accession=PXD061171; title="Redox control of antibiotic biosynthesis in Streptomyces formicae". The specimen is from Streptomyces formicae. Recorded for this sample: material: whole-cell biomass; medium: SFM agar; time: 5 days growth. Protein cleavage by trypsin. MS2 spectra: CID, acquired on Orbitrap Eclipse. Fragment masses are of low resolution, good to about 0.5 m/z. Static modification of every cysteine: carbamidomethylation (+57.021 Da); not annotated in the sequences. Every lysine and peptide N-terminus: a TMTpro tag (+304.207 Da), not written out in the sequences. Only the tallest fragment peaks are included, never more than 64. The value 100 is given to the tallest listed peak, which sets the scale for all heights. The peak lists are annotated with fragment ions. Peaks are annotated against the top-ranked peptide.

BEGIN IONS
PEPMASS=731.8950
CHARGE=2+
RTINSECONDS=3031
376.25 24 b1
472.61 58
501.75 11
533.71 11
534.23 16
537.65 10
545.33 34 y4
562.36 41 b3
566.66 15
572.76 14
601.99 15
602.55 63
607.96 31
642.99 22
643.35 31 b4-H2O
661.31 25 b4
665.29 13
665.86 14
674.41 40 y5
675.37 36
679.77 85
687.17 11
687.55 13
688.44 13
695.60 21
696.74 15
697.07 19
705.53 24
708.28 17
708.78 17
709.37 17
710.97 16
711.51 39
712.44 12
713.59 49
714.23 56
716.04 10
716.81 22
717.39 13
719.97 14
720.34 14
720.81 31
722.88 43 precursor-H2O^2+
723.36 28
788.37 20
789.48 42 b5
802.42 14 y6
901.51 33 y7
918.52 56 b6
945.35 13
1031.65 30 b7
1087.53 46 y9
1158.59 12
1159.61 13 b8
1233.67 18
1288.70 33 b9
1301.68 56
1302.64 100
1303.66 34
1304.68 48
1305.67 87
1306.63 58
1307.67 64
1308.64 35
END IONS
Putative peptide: AGEVQELQER [0.99]
Molecular formula: C55[13C]7H104N16[15N]2O22
Intensity explained: 26%
Bonds covered: 8 of 9
Protein: Nuclease SbcCD subunit C (KY5_0430c, A0A291Q1S1)
Measured neutral mass: 1461.775 Da